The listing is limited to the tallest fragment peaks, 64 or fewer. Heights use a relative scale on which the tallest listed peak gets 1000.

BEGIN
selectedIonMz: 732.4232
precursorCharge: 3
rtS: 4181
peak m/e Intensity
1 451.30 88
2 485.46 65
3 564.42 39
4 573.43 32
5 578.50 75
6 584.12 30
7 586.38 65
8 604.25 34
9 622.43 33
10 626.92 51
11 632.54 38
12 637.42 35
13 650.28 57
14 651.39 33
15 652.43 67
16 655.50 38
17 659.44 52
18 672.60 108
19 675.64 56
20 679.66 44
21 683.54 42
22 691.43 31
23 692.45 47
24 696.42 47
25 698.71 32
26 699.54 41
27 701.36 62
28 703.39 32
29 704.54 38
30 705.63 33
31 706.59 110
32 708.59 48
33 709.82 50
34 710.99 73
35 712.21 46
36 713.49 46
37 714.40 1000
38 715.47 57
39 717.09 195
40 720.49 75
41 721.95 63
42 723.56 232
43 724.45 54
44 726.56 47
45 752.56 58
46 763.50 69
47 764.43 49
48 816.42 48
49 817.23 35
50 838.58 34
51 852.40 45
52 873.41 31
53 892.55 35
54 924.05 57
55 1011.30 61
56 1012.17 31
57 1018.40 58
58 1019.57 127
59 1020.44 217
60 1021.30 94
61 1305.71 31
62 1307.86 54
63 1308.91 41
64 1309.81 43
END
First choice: (tmtpro)-K(tmtpro)DAENHEAQLK(tmtpro) [secure, 99%]
Mods: a TMTpro tag on the N-terminus, a TMTpro tag on K1 and a TMTpro tag on K11
Elemental formula: C77[13C]21H162N20[15N]6O29
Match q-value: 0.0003
From protein: Nuclear migration protein nudC (NUDC, Q9Y266)
Position in protein: 123-133
Protein's organism: Homo sapiens
Peak labels:
- 451.30: y1
- 564.42: y2
- 652.43: b6^2
- 672.60: y9^2
- 692.45: y3
- 717.09: b7^2
- 752.56: b8^2
- 763.50: y4
- 852.40: b2
- 892.55: y5

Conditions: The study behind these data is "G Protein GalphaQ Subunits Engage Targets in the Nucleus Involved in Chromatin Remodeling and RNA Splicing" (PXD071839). The biological material was derived from Homo sapiens. Conditions of this sample: strain: HEK293A; material: cells; extract: streptavidin pulldown of biotinylated proteins; multiplexed conditions: Galphaq(Q209L)-TurboID, Galphaq(wild type)-TurboID, TurboID-CaaX control. The protease here was trypsin. Peptides were fragmented with CID and the spectra were recorded on Orbitrap Fusion. MS2 resolution: low (0.5 m/z tolerance).